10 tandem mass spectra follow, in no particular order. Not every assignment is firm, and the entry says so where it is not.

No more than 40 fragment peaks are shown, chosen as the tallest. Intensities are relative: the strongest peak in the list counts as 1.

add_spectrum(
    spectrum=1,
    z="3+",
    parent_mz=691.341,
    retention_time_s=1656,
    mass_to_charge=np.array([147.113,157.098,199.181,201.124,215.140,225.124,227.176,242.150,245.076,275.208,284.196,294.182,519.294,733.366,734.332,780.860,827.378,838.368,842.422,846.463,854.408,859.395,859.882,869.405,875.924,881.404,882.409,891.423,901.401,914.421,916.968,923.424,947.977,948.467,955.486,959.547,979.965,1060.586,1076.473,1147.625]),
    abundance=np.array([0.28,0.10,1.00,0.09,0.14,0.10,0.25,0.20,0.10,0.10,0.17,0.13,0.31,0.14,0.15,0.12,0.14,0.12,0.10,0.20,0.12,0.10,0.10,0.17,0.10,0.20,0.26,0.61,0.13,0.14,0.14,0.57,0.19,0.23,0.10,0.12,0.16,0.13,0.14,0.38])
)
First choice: IIGLDQVAGM(ox)SETALPGAFK with a potassium ion in place of a proton (+37.956 Da); the site is not settled, 40%
Observed mass: 2071.001 Da
Fragment matches: 199.18 a2, 891.42 y18-CH4SO++, 923.42 y18++, 519.29 y5, 147.11 y1, 227.18 b2, 284.20 b3, 979.97 y19++, 914.42 y18-H2O++, 294.18 y2, 838.37 y16++, 780.86 y15++

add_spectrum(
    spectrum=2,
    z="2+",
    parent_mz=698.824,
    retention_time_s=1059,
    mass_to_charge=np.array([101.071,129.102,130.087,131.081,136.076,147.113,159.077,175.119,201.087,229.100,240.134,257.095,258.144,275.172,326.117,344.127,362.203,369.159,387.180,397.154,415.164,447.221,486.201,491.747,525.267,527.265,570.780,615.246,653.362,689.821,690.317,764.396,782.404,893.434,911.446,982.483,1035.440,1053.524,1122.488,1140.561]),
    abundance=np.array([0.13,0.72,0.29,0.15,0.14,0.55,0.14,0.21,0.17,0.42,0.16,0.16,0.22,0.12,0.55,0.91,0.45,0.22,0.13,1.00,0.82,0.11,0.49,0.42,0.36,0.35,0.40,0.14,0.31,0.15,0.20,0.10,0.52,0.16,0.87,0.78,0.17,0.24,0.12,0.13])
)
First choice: C(pyrocam)LSAAEEKYSQK, 75%
Observed mass: 1395.633 Da
Fragment matches: 397.15 b4-H2O, 344.13 b3, 911.45 y7, 415.16 b4, 982.48 y8, 129.10 y1-H2O, 147.11 y1, 326.12 b3-H2O, 782.40 y6, 486.20 b5, 362.20 y3, 491.75 y8++, 229.10 a2, 570.78 y10++, 525.27 y4, 527.27 y9++, 653.36 y5, 130.09 y1-NH3, 1053.52 y9, 258.14 y2-NH3, 690.32 p-NH3++, 201.09 AE internal, 1035.44 b9, 257.10 b2, 893.43 y7-H2O, 131.08 SA-CO internal, 689.82 p-H2O++, 159.08 SA internal, 615.25 b6, 136.08 imm(Y), 101.07 imm(Q), 1140.56 y10, 275.17 y2, 1122.49 b10, 447.22 y7-H2O++, 764.40 y6-H2O

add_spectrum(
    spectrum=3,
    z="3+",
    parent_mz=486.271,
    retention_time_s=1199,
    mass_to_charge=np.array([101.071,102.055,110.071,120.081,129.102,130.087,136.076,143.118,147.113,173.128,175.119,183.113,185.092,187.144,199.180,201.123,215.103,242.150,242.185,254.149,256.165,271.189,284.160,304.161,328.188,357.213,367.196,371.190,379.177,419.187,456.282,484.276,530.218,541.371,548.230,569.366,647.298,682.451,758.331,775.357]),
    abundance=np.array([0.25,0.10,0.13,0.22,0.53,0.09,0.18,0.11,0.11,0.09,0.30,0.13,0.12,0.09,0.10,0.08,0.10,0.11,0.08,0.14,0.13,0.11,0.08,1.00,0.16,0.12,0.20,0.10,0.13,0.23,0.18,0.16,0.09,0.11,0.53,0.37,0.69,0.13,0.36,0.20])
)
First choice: unknown
Observed mass: 1455.791 Da

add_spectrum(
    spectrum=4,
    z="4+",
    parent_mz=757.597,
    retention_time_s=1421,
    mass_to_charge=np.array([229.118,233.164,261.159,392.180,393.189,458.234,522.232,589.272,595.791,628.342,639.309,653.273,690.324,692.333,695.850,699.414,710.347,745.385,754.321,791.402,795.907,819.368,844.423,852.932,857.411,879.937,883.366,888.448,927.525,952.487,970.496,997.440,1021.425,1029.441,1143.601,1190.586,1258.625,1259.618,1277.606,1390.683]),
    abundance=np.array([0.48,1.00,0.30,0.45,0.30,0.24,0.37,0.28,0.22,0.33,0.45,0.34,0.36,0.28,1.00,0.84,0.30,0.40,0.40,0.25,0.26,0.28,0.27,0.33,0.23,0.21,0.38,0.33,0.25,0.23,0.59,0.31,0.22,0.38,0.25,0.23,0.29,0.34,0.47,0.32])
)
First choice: FLSN(deam)GHVTIPGQQDKDMFQETMEAM(ox)R, 80%
Observed mass: 3026.359 Da
Fragment matches: 233.16 a2, 970.50 b9, 754.32 y6, 1029.44 y17++, 883.37 y7, 522.23 y4, 690.32 y6-CH4SO, 653.27 y5, 997.44 y17-CH4SO++, 261.16 b2, 393.19 y3, 589.27 y5-CH4SO, 819.37 y7-CH4SO, 458.23 y4-CH4SO, 952.49 b9-H2O, 857.41 b8

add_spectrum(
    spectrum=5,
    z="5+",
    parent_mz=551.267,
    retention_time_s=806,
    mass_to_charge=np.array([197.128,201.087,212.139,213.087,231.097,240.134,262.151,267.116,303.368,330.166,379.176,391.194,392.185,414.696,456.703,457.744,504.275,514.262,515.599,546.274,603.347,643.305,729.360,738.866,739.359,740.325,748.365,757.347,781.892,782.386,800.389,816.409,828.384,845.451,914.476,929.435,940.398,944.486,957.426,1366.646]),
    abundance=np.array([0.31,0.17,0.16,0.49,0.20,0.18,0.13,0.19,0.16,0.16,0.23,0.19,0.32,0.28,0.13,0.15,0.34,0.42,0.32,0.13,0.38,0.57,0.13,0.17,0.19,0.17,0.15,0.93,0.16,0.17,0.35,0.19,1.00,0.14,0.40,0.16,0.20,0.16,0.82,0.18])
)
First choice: LREDENAEPVGTTYQK(cam)TDAAVEMK, 15% / LREDENAEPVGTTYQKTDAAVEM(cam)K, 10% / LREDENAEPVGTTYQKTDAAVE(cam)MK, 5%
Observed mass: 2751.299 Da
Fragment matches under the best match: 828.38 b7, 757.35 b6, 957.43 b8, 643.31 b5, 514.26 b4, 800.39 y14++, 197.13 PV internal, 414.70 b7++, 379.18 b6++, 940.40 b8-NH3, 201.09 AE internal, 740.33 b6-NH3, 929.44 a8

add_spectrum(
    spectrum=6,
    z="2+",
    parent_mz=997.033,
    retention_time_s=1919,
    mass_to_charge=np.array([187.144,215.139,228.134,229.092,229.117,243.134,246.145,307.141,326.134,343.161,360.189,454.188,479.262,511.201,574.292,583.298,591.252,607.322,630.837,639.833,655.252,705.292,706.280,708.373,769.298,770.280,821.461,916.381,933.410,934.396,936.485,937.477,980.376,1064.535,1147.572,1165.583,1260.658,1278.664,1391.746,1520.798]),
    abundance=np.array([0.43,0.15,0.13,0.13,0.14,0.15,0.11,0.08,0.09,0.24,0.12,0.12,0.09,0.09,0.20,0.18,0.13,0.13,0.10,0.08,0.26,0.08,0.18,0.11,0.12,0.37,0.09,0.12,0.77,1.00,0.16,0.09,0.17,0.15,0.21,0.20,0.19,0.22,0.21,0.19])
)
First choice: VEIHQTLDQTLLELNNL, 99%
Mods: none; Elemental formula: C87H145N23O30; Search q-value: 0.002; Observed mass: 1992.051 Da
Fragment matches: 187.14 TL-CO internal, 343.16 y3-NH3, 1278.66 b11, 1147.57 b10-H2O, 1391.75 b12, 574.29 b10-H2O++, 1165.58 b10, 1260.66 b11-H2O, 1520.80 b13, 583.30 b10++, 936.49 b8, 243.13 EI internal, 1064.54 b9, 215.14 TL internal, 229.12 b2, 607.32 b5, 229.09 NN internal, 228.13 y2-H2O, 360.19 y3, 246.15 y2, 708.37 b6, 630.84 b11-H2O++, 821.46 b7, 479.26 b4, 639.83 b11++

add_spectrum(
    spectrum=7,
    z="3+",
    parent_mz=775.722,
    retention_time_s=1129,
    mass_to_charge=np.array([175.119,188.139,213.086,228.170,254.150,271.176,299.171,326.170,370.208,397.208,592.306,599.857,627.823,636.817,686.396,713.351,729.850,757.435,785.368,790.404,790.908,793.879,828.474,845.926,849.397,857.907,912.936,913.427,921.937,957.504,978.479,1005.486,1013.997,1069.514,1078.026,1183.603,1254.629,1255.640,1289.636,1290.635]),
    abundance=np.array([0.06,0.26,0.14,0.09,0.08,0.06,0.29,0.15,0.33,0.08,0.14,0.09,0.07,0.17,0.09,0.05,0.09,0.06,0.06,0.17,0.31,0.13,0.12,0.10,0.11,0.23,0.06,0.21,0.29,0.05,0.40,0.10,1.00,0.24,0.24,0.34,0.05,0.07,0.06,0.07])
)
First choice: (cam)-IQALQQQADEAEDRAQGLQR, 80%
Observed mass: 2324.144 Da
Fragment matches: 1014.00 y18++, 978.48 y17++, 370.21 b3, 299.17 b2, 921.94 y16++, 1069.51 y19-NH3++, 1078.03 y19++, 857.91 y15++, 913.43 y16-NH3++, 636.82 y11++, 793.88 y14++, 828.47 y7, 849.40 y15-NH3++, 1005.49 y18-NH3++, 729.85 y13++, 271.18 a2, 785.37 y14-NH3++, 175.12 y1, 912.94 y16-H2O++

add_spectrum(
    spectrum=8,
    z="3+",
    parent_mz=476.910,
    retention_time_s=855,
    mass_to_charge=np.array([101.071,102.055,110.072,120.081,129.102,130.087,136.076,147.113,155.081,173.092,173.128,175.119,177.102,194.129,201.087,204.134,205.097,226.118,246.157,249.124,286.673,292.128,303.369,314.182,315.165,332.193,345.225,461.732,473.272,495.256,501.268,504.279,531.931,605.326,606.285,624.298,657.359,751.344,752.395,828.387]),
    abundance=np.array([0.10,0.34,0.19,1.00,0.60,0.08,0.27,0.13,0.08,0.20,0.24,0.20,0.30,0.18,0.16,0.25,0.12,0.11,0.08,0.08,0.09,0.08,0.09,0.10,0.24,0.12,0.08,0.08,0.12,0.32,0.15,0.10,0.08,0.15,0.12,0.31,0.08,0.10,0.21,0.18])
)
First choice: VDKSAVGFEYQGK as its M+1 isotope, 99%
Mods: none; Elemental formula: C64H98N16O21; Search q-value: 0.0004; Protein: Src substrate cortactin (CTTN, Q14247); Observed mass: 1427.708 Da (M+1 peak)
Fragment matches: 120.08 imm(F), 129.10 y1-H2O, 102.06 imm(E), 495.26 y4, 624.30 y5, 177.10 GF-CO internal, 136.08 imm(Y), 204.13 y2, 315.17 y3-NH3, 828.39 y7, 501.27 b5, 147.11 y1, 606.29 y5-H2O, 473.27 a5, 332.19 y3, 205.10 GF internal, 101.07 imm(Q), 314.18 y3-H2O, 130.09 y1-NH3, 657.36 b7, 292.13 YQ internal

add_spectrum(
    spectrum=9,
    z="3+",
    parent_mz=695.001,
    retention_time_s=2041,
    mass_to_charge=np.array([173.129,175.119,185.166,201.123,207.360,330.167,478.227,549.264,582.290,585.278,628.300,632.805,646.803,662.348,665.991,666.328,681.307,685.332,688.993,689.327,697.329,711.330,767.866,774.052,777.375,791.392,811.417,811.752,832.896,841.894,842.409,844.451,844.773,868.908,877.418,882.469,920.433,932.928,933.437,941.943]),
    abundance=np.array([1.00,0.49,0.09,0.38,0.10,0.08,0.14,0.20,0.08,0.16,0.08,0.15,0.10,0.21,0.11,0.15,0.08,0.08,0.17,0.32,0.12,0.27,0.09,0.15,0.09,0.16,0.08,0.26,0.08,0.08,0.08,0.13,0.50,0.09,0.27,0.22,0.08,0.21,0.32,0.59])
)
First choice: SLEAEILQLQEELASSER, carrying a calcium ion in place of two protons (+37.947 Da) at an undetermined site, 90%
Protein: Myosin-10 (MYH10, P35580); Observed mass: 2081.981 Da
Fragment matches: 173.13 a2, 941.94 y16++, 175.12 y1, 201.12 b2, 689.33 p-NH3+++, 933.44 y16-NH3++, 877.42 y15++, 662.35 y6, 932.93 y16-H2O++, 549.26 y5, 688.99 p-H2O+++, 791.39 y7, 585.28 y15+++, 666.33 y17+++ isotope, 478.23 y4, 665.99 y17+++, 868.91 y15-NH3++, 920.43 y8, 628.30 y16+++, 832.90 y14-H2O++, 330.17 b3, 841.89 y14++

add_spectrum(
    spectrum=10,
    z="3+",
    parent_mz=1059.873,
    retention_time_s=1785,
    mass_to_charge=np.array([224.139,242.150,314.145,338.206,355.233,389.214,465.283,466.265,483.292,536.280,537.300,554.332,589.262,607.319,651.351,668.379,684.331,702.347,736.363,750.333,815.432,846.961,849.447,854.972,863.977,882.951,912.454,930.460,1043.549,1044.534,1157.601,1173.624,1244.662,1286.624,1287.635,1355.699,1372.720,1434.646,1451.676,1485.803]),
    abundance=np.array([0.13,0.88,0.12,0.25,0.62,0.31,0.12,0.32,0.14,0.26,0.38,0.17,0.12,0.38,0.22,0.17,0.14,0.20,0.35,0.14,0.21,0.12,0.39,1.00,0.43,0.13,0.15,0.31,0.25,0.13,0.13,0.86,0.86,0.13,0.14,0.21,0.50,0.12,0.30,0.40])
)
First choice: EEPASGKM(ox)QGTLEDQIISANPLLEAFGNAK as its M+3 isotope, 55%
Observed mass: 3176.597 Da (M+3 peak)
Fragment matches: 1244.66 y12, 1173.62 y11, 355.23 QII internal, 849.45 y8, 607.32 y6, 736.36 y7, 389.21 y4, 536.28 y5

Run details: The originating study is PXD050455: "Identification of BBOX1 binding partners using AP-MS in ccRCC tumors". The analysed material came from Homo sapiens. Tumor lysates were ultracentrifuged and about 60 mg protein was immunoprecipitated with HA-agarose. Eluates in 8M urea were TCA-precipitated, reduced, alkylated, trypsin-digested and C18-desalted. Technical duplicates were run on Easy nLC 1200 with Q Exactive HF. Conditions of this sample: material: cell-derived xenograft tumor; extract: HA-agarose immunoprecipitate, tryptic digest. Proteins were cut into peptides with trypsin. Instrument: Q Exactive HF, HCD.